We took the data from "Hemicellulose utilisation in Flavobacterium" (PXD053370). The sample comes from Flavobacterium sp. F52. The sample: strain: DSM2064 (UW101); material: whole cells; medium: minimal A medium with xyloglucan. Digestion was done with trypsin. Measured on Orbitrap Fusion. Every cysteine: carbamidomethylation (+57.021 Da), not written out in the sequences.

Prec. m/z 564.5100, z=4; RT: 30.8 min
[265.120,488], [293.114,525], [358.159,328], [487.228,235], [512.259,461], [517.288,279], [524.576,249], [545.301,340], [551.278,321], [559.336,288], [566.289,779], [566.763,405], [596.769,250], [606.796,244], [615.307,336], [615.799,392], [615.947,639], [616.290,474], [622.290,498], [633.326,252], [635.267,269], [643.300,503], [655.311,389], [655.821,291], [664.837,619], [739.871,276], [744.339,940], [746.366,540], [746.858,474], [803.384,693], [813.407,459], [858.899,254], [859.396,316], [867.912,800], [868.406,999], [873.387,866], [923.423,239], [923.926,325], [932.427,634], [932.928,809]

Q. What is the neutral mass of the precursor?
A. Applying (m/z − 1.00728) × 4 yields 2254.011 Da.

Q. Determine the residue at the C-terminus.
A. R (arginine).

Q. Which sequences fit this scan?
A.
* YEVEENYVEKVETMEHAR, probability 99%

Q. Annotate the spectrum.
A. 265.12 is a2 | 293.11 is b2 | 358.16 is int. EVE | 512.26 is y4 | 606.80 is y10-NH3^2 | 615.31 is y10^2 | 643.30 is y5 | 655.82 is y11-H2O^2 | 664.84 is y11^2 | 744.34 is y6 | 746.37 is y12^2 | 803.38 is y13^2 | 858.90 is y14-H2O^2 | 859.40 is y14-NH3^2 | 867.91 is y14^2 | 868.41 is y14^2 isotope | 873.39 is y7 | 923.42 is y15-H2O^2 | 923.93 is y15-NH3^2 | 932.43 is y15^2 | 932.93 is y15^2 isotope

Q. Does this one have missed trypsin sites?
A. The enzyme failed to cut after K10, giving a count of 1.

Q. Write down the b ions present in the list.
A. b2.

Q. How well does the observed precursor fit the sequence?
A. The deviation from the calculated m/z of 564.5126 is -4.6 ppm.